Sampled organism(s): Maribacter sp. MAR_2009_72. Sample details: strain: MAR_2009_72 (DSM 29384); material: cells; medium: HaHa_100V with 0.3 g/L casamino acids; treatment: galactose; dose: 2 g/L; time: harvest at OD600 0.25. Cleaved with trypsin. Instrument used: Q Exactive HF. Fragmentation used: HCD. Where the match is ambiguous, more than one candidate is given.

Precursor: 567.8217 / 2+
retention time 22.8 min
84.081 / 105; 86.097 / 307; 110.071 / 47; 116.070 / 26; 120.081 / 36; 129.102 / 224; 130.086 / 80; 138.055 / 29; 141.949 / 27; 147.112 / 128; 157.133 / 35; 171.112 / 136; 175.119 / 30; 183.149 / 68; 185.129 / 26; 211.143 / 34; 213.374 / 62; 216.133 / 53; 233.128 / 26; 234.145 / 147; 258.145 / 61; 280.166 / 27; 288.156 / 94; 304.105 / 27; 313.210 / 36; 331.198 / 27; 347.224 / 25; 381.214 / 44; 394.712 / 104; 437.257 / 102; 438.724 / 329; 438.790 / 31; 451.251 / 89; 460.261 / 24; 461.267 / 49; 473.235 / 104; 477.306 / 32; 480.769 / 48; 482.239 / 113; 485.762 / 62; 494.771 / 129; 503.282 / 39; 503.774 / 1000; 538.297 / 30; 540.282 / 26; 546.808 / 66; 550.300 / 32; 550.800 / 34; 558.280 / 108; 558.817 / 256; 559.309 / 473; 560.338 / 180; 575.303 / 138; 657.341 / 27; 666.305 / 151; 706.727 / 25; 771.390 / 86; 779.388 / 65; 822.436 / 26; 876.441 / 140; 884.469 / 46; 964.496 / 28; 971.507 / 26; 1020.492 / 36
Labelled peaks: 147.112 = y1+ +K | 234.145 = y2+ +S | 347.224 = y3+ +L | 461.267 = y4+ +N | 560.338 = y5+ +V | 822.436 = y7+ +FD | 313.210 = b2+ +RR | 575.303 = b4+ +FD | 288.156 = b4++ | 394.712 = b6++ +VN | 451.251 = b7++ +L | 494.771 = b8++ +S | 129.102 = y1-H2O+ | 130.086 = y1-NH3+ | 216.133 = y2-H2O+ | 480.769 = y8-H2O++ | 558.280 = b4-NH3+ | 657.341 = b5-NH3+ | 771.390 = b6-NH3+ | 884.469 = b7-NH3+ | 971.507 = b8-NH3+ | 485.762 = b8-H2O++ | 558.817 = p-H2O++ | 559.309 = p-NH3++ | 84.081 = Imm-K-NH3 | 86.097 = Imm-L/I | 120.081 = Imm-F
Rank 1: RRFDVNLSK
Confidence in the match: 99%
Not ruled out: n/a
PTMs: none | Error: -1.5 ppm | Intensity explained: 50% | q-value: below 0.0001 | Residues the ladder does not order: F3-D4